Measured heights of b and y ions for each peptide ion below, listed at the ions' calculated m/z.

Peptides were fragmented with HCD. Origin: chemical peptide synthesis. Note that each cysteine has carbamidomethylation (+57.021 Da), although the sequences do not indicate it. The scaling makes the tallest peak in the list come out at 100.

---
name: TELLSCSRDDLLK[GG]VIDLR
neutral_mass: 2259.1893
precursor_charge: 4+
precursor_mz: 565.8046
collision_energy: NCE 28
peak_list:
  1403.683: 1  # b12
  1290.599: 6  # b11
  1177.515: 4  # b10
  1062.488: 3  # b9
  970.604: 3  # y7
  959.015: 12  # y15²⁺
  902.473: 57  # y14²⁺
  872.949: 4  # b14²⁺
  858.957: 8  # y13²⁺
  857.520: 20  # y6
  823.414: 3  # b13²⁺
  778.941: 5  # y12²⁺
  735.425: 4  # y11²⁺
  720.388: 5  # y17³⁺
  702.345: 7  # b12²⁺
  677.374: 56  # y16³⁺
  645.803: 9  # b11²⁺
  639.679: 37  # y15³⁺
  615.382: 77  # y5
  601.984: 20  # y14³⁺
  589.261: 13  # b10²⁺
  572.974: 5  # y13³⁺
  549.279: 3  # b13³⁺
  544.298: 2  # b5
  542.348: 6  # y8²⁺
  516.314: 58  # y4
  485.806: 10  # y7²⁺
  457.266: 6  # b4
  429.264: 25  # y6²⁺
  403.230: 25  # y3
  344.182: 26  # b3
  308.195: 3  # y5²⁺
  288.203: 69  # y2
  231.098: 100  # b2
  175.119: 6  # y1

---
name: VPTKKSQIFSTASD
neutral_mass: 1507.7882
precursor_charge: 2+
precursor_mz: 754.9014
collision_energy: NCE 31
peak_list:
  1312.674: 14  # y12
  1288.726: 9  # b12
  1217.689: 10  # b11
  1211.627: 8  # y11
  1116.641: 24  # b10
  1083.532: 16  # y10
  1029.609: 53  # b9
  882.541: 54  # b8
  769.457: 14  # b7
  740.346: 8  # y7
  705.367: 93  # y13²⁺
  688.383: 55  # b13²⁺
  656.841: 16  # y12²⁺
  644.867: 100  # b12²⁺
  641.398: 5  # b6
  627.262: 21  # y6
  609.348: 49  # b11²⁺
  558.824: 18  # b10²⁺
  554.366: 11  # b5
  515.308: 13  # b9²⁺
  480.194: 25  # y5
  426.271: 11  # b4
  393.162: 20  # y4
  298.176: 12  # b3
  292.114: 20  # y3
  221.077: 67  # y2
  197.128: 31  # b2
  134.045: 3  # y1

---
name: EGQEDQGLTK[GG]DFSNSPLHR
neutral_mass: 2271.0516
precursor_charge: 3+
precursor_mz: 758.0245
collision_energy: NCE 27
peak_list:
  1314.655: 6  # y10
  1072.517: 45  # y9
  1072.012: 8  # y18²⁺
  1043.501: 9  # y17²⁺
  979.472: 78  # y16²⁺
  957.490: 28  # y8
  914.950: 90  # y15²⁺
  857.437: 45  # y14²⁺
  810.422: 55  # y7
  793.408: 100  # y13²⁺
  764.897: 20  # y12²⁺
  723.390: 34  # y6
  708.355: 57  # y11²⁺
  657.831: 32  # y10²⁺
  609.347: 29  # y5
  536.762: 13  # y9²⁺
  522.315: 43  # y4
  479.249: 21  # y8²⁺
  444.173: 10  # b4
  405.714: 11  # y7²⁺
  362.198: 5  # y6²⁺
  315.130: 16  # b3
  312.178: 14  # y2
  175.119: 18  # y1

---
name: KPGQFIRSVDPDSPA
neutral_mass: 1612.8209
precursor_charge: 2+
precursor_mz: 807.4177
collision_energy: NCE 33
peak_list:
  1485.733: 16  # y14
  1427.728: 9  # b13
  1388.680: 13  # y13
  1340.696: 14  # b12
  1203.600: 7  # y11
  1128.616: 63  # b10
  943.448: 5  # y9
  762.894: 8  # b14²⁺
  743.370: 5  # y14²⁺
  714.367: 29  # b13²⁺
  670.852: 46  # b12²⁺
  564.812: 47  # b10²⁺
  486.219: 38  # y5
  274.140: 25  # y3
  226.155: 17  # b2
  187.108: 100  # y2

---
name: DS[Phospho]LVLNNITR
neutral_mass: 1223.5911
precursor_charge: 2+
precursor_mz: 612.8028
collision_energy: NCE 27
peak_list:
  942.573: 3  # y8
  829.489: 41  # y7
  730.421: 100  # y6
  617.337: 37  # y5
  503.294: 9  # y4
  495.185: 8  # b4
  396.117: 5  # b3
  389.251: 3  # y3
  283.033: 3  # b2
  276.167: 8  # y2
  175.119: 4  # y1

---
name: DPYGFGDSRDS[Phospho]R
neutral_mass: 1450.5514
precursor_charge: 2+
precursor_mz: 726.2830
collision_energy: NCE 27
peak_list:
  1110.449: 8  # b10
  1076.416: 14  # y9
  1019.394: 7  # y8
  995.422: 10  # b9
  872.326: 14  # y7
  752.289: 10  # b7
  700.277: 10  # y5
  668.770: 100  # y11²⁺
  637.262: 6  # b6
  538.711: 5  # y9²⁺
  433.172: 6  # b4
  376.150: 5  # b3
  342.117: 10  # y2
  213.087: 5  # b2
  175.119: 6  # y1

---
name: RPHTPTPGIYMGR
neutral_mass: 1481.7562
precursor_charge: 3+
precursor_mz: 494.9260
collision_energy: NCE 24
peak_list:
  991.503: 4  # y9
  957.526: 2  # b9
  894.450: 2  # y8
  844.442: 7  # b8
  793.403: 62  # y7
  696.350: 23  # y6
  690.368: 41  # b6
  639.328: 8  # y5
  615.308: 5  # y11²⁺
  560.799: 2  # b10²⁺
  546.779: 3  # y10²⁺
  526.244: 34  # y4
  496.255: 5  # y9²⁺
  492.268: 17  # b4
  479.267: 10  # b9²⁺
  447.729: 2  # y8²⁺
  422.725: 15  # b8²⁺
  397.205: 100  # y7²⁺
  391.220: 3  # b3
  363.181: 9  # y3
  345.688: 38  # b6²⁺
  263.626: 2  # y4²⁺
  254.161: 24  # b2
  246.638: 6  # b4²⁺
  232.140: 3  # y2
  175.119: 3  # y1

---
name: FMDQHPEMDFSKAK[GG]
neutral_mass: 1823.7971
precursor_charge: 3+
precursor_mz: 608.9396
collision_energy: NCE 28
peak_list:
  1166.551: 35  # y9
  1131.423: 7  # b9
  1069.498: 5  # y8
  940.456: 8  # y7
  839.372: 76  # y13²⁺
  809.415: 12  # y6
  773.851: 100  # y12²⁺
  716.338: 13  # y11²⁺
  694.388: 12  # y5
  659.261: 7  # b5
  652.309: 14  # y10²⁺
  583.779: 21  # y9²⁺
  566.215: 4  # b9²⁺
  547.320: 15  # y4
  460.288: 7  # y3
  443.182: 14  # b7²⁺
  347.698: 3  # y5²⁺
  332.193: 13  # y2
  279.116: 12  # b2
  261.156: 24  # y1

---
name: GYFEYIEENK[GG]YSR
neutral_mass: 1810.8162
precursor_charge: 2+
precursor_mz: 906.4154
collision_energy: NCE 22
peak_list:
  1315.628: 52  # y9
  1152.564: 72  # y8
  1039.480: 100  # y7
  1031.436: 9  # b8
  910.438: 42  # y6
  902.393: 10  # b7
  796.373: 46  # y11²⁺
  781.395: 25  # y5
  773.350: 32  # b6
  722.839: 16  # y10²⁺
  667.352: 9  # y4
  660.266: 38  # b5
  658.318: 15  # y9²⁺
  497.203: 27  # b4
  425.214: 23  # y3
  368.160: 20  # b3
  262.151: 20  # y2
  221.092: 7  # b2
  175.119: 10  # y1

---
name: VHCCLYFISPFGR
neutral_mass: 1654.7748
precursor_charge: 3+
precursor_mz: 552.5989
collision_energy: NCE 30
peak_list:
  1093.496: 3  # b8
  986.509: 5  # y8
  980.412: 35  # b7
  833.343: 45  # b6
  823.446: 30  # y7
  676.378: 45  # y6
  670.280: 33  # b5
  590.768: 1  # b9²⁺
  563.294: 100  # y5
  557.196: 15  # b4
  490.710: 3  # b7²⁺
  476.262: 64  # y4
  417.175: 4  # b6²⁺
  397.165: 5  # b3
  379.209: 11  # y3
  335.644: 4  # b5²⁺
  282.150: 8  # y5²⁺
  238.634: 21  # y4²⁺
  237.135: 5  # b2
  232.140: 3  # y2
  175.119: 5  # y1